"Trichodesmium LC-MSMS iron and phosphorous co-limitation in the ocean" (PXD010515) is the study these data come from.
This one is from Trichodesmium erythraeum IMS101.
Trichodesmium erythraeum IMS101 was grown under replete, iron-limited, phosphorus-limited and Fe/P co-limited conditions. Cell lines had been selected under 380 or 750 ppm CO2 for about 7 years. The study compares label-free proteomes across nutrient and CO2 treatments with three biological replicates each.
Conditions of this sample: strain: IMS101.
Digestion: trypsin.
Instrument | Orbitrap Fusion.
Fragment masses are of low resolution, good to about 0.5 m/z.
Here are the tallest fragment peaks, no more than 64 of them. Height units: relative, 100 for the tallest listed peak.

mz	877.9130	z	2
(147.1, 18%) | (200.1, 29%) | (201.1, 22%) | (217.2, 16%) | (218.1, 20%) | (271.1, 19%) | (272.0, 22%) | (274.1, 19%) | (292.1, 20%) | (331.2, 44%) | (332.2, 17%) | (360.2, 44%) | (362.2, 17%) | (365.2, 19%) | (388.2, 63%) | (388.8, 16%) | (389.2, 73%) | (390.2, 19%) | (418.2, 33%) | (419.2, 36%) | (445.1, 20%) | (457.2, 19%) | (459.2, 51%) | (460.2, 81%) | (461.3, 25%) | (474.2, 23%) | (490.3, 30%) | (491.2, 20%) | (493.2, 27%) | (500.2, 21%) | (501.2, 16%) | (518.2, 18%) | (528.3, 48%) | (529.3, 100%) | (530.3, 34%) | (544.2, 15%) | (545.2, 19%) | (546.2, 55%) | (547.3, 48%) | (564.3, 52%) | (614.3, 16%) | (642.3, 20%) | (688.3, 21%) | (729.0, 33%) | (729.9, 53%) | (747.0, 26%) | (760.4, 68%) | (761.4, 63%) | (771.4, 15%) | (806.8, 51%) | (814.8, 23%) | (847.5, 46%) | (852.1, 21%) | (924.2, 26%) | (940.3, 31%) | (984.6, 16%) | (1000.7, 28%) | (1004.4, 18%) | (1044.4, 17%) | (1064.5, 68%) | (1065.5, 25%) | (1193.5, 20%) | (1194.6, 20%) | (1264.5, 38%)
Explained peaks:
- y1 +K, 147.1
- y3 +AF, 365.2
- y4 +Q, 493.2
- y5 +A, 564.3
- y7 +PV, 760.4
- y8 +S, 847.5
- y10 +GC(cam), 1064.5
- y11 +E, 1193.5
- y12 +A, 1264.5
- b3 +FSG, 292.1
- b5 +AQ, 491.2
- y5-H2O, 546.2
- b2-H2O, 217.2
- b3-H2O, 274.1
- b5-NH3, 474.2
- b6-H2O, 544.2
- b6-NH3, 545.2
- y10 M+1, 1065.5
Top hit: FSGAQAEGC(cam)SPVAQAFK (confidence 98%)
Modifications: carbamidomethylation on C9 | Chemical formula: C76H115N21O25S | Mass error: +1.2 ppm | Backbone bonds with an ion: 10 of 16 | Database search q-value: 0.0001 | Protein match: Threonine synthase (Tery_4348, Q10WN4) | Measured neutral mass: 1753.811 Da